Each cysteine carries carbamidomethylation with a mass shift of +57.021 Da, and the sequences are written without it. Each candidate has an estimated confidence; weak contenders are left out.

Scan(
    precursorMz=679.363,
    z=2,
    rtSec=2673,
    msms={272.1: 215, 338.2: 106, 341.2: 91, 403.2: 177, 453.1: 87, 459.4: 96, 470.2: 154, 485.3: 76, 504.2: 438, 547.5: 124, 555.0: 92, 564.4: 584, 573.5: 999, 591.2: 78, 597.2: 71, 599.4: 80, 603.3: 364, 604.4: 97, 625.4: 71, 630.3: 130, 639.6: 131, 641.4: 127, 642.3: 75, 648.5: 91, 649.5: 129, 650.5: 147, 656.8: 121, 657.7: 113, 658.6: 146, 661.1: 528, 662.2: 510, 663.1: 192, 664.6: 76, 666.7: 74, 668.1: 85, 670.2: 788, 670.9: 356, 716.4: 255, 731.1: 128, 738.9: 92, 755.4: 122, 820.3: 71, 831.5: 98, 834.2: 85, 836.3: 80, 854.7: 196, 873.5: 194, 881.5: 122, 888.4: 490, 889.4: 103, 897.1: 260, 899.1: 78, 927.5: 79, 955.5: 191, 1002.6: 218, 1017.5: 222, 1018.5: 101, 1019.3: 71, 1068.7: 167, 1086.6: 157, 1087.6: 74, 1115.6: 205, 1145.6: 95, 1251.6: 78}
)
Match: VLQEGDIVTMPR, probability 0.99
PTMs: none
Theoretical neutral mass: 1356.7071 Da
Share of listed intensity explained: 52%
Backbone bonds with an ion: 9 of 11
Neutral mass: 1356.711 Da
Residues the ladder does not order: V1-L2, P11-R12
Fragment matches: 573.5 [y10 2+], 670.2 [prec-H2O 2+], 564.4 [y10-H2O 2+], 888.4 [y8], 504.2 [y4], 603.3 [y5], 716.4 [y6], 1017.5 [y9], 272.1 [y2], 955.5 [b9], 403.2 [y3], 1086.6 [b10], 470.2 [b4], 755.4 [b7], 889.4 [y8 isotope], 1018.5 [y9 isotope], 831.5 [y7], 604.4 [y5 isotope], 1145.6 [y10], 341.2 [b3], 453.1 [b4-NH3], 836.3 [b8-H2O], 927.5 [a9], 642.3 [b6], 1087.6 [b10 isotope]

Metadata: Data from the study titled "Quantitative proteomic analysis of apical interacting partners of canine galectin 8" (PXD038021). Sample from Canis lupus familiaris. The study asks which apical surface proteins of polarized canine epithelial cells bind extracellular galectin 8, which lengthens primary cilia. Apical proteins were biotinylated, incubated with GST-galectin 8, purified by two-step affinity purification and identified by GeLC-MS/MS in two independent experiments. Sample conditions: treatment: GST-galectin 8 pull-down; extract: apical biotinylation and two-step affinity purification. Digestion: trypsin. Acquisition: CID on LTQ Orbitrap Elite. Fragment masses are of low resolution, good to about 0.5 m/z.